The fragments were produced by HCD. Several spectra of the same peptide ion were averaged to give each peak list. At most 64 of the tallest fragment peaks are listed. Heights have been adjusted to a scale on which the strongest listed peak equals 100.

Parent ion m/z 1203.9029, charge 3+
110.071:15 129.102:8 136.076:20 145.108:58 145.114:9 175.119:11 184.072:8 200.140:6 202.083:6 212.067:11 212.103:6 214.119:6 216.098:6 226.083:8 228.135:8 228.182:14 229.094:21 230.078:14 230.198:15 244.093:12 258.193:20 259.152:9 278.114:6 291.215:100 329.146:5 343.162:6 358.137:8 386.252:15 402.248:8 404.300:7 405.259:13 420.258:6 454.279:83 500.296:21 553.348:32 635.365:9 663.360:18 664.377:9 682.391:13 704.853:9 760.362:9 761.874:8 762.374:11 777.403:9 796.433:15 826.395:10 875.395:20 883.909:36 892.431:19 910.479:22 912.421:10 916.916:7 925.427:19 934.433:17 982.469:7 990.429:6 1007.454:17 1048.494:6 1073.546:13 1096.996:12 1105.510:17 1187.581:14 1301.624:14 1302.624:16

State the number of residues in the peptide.
Its length is 26 residues.

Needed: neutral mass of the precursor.
3608.687 Da, the result of (m/z minus 1.00728) times 3.

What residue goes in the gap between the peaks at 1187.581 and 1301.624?
A residue mass of 114.043, that of asparagine (N), matches the observed gap of 114.043.

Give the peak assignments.
y1 291.22; y2 454.28; y3 553.35; y4 682.39; y5 796.43; y6 910.48; y7 1073.55; y8 1187.58; y9 1301.62; b1 258.19; b2 386.25; b3 500.30; b4 663.36; b5 777.40; b6 892.43; b7 1007.45; b9(2+) 704.85; b10(2+) 761.87; b11(2+) 826.40; b12(2+) 883.91; b13(2+) 934.43; b16(2+) 1105.51; y4-18 664.38; b7-17 990.43; b13-18(2+) 925.43; b14-17(2+) 982.47; b16-17(2+) 1097.00; a1 230.20; a4 635.37; internal-IN-28 200.14; internal-ND-28 202.08; internal-VN 214.12; internal-EN-28 216.10; internal-EN-18 226.08; internal-IN 228.14; internal-NN 229.09; internal-ND 230.08; internal-EN 244.09; internal-NY 278.11; internal-NDV 329.15; internal-IND 343.16; internal-NNE 358.14; internal-K(+144.10)E 402.25; immonium Y 136.08; cleaved tag 145.11; b10(2+)+i 762.37; y9+i 1302.62

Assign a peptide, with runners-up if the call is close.
(+144.10)-IQNYNDDK(+144.10)ENEDTINDVNNYNNEVYK(+144.10)
Confidence: secure, 99%

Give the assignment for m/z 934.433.
The ion observed at m/z 934.433 is b13(2+). It represents the first 13 residues (IQNYNDDKENEDT), charge 2+.

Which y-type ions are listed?
y1, y2, y3, y4, y5, y6, y7, y8 and y9.

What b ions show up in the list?
b1, b2, b3, b4, b5, b6, b7, b9, b10, b11, b12, b13 and b16.